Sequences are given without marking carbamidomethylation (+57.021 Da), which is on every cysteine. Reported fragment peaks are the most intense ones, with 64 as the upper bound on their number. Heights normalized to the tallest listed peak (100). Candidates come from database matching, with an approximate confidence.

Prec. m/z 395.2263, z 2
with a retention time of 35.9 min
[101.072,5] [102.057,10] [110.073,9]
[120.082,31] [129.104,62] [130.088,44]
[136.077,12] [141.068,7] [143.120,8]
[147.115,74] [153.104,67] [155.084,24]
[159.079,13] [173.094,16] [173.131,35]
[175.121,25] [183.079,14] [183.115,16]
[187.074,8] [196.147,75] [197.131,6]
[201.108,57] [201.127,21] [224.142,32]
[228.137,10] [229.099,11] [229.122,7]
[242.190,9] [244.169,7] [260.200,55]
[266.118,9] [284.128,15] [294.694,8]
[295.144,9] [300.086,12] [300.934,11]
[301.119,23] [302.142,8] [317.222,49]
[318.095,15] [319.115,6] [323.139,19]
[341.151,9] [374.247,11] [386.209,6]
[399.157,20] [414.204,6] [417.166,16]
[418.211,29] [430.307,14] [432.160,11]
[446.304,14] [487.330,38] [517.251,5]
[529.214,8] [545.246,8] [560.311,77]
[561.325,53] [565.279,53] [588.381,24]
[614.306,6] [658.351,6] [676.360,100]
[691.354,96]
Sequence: IDDSVLK [confident]
Calculated mass: 788.4280 Da
Mass error: +12.7 ppm
Explained intensity: 28%
Backbone bonds with an ion: 5 of 6
Measured neutral mass: 788.438 Da
Peak labels: 129.104: y1-H2O; 130.088: y1-NH3; 147.115: y1; 201.127: a2; 229.122: b2; 242.190: y2-H2O; 260.200: y2; 300.086: DDS-H2O internal; 318.095: DDS internal; 417.166: DDSV internal; 446.304: y4; 658.351: y6-H2O; 676.360: y6

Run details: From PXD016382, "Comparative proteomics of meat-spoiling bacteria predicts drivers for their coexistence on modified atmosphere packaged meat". Sample conditions: material: bacterial cells; medium: meat simulation medium; time: exponential growth phase. The peptides come from proteins digested with trypsin. These are HCD spectra acquired on Q Exactive HF-X.